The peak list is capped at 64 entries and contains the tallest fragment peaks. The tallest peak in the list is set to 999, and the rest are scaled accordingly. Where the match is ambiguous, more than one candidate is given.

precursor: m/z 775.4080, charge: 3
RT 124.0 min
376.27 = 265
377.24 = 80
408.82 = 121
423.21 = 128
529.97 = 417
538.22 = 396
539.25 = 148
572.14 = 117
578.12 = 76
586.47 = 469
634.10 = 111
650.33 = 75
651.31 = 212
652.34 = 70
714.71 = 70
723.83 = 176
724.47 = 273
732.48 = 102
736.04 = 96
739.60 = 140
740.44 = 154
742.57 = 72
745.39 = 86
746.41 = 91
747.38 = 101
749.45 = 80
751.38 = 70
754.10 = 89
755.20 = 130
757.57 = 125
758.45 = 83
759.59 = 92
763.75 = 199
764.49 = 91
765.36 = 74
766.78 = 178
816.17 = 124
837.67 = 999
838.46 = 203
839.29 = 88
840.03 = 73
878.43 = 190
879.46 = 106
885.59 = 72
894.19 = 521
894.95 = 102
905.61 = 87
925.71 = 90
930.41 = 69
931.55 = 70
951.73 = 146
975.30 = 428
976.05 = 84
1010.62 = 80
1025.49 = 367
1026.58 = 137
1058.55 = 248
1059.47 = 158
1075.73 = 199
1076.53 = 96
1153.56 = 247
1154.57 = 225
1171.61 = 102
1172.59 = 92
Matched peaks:
- 837.67: b12²⁺
- 894.19: b13²⁺
- 586.47: b8²⁺
- 529.97: b7²⁺
- 538.22: y4
- 1025.49: y8
- 1058.55: b7
- 1153.56: y9
- 1154.57: y9 iso1
- 651.31: y5
- 1075.73: b16²⁺
- 878.43: y7
- 723.83: b10²⁺
- 1059.47: b7 iso1
- 539.25: y4 iso1
- 951.73: b14²⁺
- 1026.58: y8 iso1
- 755.20: y12²⁺
- 423.21: y3
- 634.10: y10²⁺
- 879.46: y7 iso1
- 1171.61: b8
- 747.38: y6-NH3
- 1172.59: b8 iso1
- 764.49: y6
- 650.33: b9²⁺
- 652.34: y5 iso1
- 930.41: b6
Proposed peptide: (tmt)-LDDGWNQIQFNLLDFTR
Est. probability: 0.99
Mods: a TMT 6/10/11-plex tag on the N-terminus; Elemental formula: C103[13C]4H159N26[15N]O31; Calculated mass: 2323.1800 Da; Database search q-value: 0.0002; Protein match: Cilia- and flagella-associated protein 20 (CFAP20, Q9Y6A4); Protein positions: 125-141; Measured neutral mass: 2323.202 Da

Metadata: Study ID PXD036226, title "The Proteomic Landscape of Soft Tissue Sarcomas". This one is from Homo sapiens. The sample: material: formalin-fixed paraffin-embedded tumour tissue; clinical group: soft tissue sarcoma; mixed: 10 sarcoma patient samples plus pooled reference; fraction: high-pH fraction 05. Protease used: trypsin. These are CID spectra acquired on Orbitrap Fusion Lumos. Fragment m/z values are accurate only to about 0.5.